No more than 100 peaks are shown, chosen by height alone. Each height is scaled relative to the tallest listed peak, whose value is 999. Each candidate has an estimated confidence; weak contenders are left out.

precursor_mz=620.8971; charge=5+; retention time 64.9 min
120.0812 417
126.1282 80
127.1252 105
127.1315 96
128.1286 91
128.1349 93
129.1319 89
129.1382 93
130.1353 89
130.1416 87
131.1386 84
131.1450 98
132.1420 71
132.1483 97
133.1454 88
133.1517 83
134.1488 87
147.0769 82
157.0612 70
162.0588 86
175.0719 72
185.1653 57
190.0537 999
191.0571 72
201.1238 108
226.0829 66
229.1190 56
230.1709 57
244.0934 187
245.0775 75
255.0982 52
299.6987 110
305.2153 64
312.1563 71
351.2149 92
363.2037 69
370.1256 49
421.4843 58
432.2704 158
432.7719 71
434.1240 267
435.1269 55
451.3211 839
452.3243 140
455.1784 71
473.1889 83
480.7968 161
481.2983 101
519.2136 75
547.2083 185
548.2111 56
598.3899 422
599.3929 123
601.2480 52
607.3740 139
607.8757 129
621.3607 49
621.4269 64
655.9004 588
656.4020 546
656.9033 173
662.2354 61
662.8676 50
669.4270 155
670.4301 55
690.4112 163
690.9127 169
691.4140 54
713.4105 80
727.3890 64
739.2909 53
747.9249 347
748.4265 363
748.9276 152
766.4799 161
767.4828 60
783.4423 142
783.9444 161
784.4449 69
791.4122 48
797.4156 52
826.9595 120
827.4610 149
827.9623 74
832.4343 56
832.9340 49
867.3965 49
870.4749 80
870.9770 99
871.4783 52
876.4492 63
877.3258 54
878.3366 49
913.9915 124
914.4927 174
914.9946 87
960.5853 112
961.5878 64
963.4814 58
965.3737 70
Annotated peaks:
- b1, 190.0537
- y1, 451.3211
- y9^2, 655.9004
- y9^2 M+1, 656.4020
- y2, 598.3899
- imm(F), 120.0812
- y11-98^2 M+1, 748.4265
- y11-98^2, 747.9249
- b3, 434.1240
- internal-DQ, 244.0934
- b4, 547.2083
- y15-98^2 M+1, 914.4927
- y9^2 M+2, 656.9033
- y10-98^2 M+1, 690.9127
- y10-98^2, 690.4112
- y12-98^2 M+1, 783.9444
- y6^2, 480.7968
- y4, 766.4799
- y5^2, 432.2704
- y3, 669.4270
- y11-98^2 M+2, 748.9276
- y13-98^2 M+1, 827.4610
- y12-98^2, 783.4423
- y1 M+1, 452.3243
- y8^2, 607.3740
- y8^2 M+1, 607.8757
- y15-98^2, 913.9915
- y2 M+1, 599.3929
- y13-98^2, 826.9595
- y6, 960.5853
- y2^2, 299.6987
- internal-SL, 201.1238
- reporter ion, 127.1252
- y6^2 M+1, 481.2983
- y14-98^2 M+1, 870.9770
- reporter ion, 131.1450
- reporter ion, 132.1483
- reporter ion, 127.1315
- reporter ion, 128.1349
- reporter ion, 129.1382
- internal-PPR, 351.2149
- reporter ion, 128.1286
- reporter ion, 129.1319
- reporter ion, 130.1353
- reporter ion, 133.1454
- y15-98^2 M+2, 914.9946
- reporter ion, 134.1488
- reporter ion, 130.1416
- a1, 162.0588
- reporter ion, 131.1386
- reporter ion, 133.1517
- internal-EDID, 473.1889
- internal-SS-28, 147.0769
- reporter ion, 126.1282
- y14-98^2, 870.4749
- internal-ED, 245.0775
- a4, 519.2136
- y13-98^2 M+2, 827.9623
- b1 M+1, 191.0571
- internal-SS, 175.0719
- y5^2 M+1, 432.7719
- reporter ion, 132.1420
- internal-SS-18, 157.0612
- internal-PPPA, 363.2037
- y12-98^2 M+2, 784.4449
- cleaved tag, 305.2153
- y6 M+1, 961.5878
- b5, 662.2354
- y4 M+1, 767.4828
- y12^2, 832.4343
- internal-DI, 229.1190
- b4 M+1, 548.2111
- y3 M+1, 670.4301
- b3 M+1, 435.1269
- y10-98^2 M+2, 691.4140
- b7, 877.3258
- y14-98^2 M+2, 871.4783
- b2-64, 255.0982
- b7 M+1, 878.3366
- b3-64, 370.1256
- y12^2 M+1, 832.9340
Plausible peptides:
#1 (+42.01)-M(+15.99)EDIDQSSLVSSSADS(+79.97)PPRPPPAFK(+304.21) (prob. 99%)
Monoisotopic mass: 3099.4433 Da
Matched intensity: 91%
Bonds covered: 14 of 24
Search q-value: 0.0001
Source protein: Reticulon-4 (Rtn4, Q99P72)
Protein positions: 1-25
Protein's organism: Mus musculus
Observed mass: 3099.449 Da

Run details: Species of origin: Mus musculus. Experimental condition: strain: C57BL/6J; material: substantia nigra; extract: phosphopeptide enrichment (Fe-NTA); method: TMTpro multiplex, Orbitrap LC-MS/MS; mixed conditions: alpha-synuclein monomer or preformed fibril injection, normoxia (21% oxygen) or hypoxia (11% oxygen). Digestion enzyme: trypsin. Fragmentation = HCD.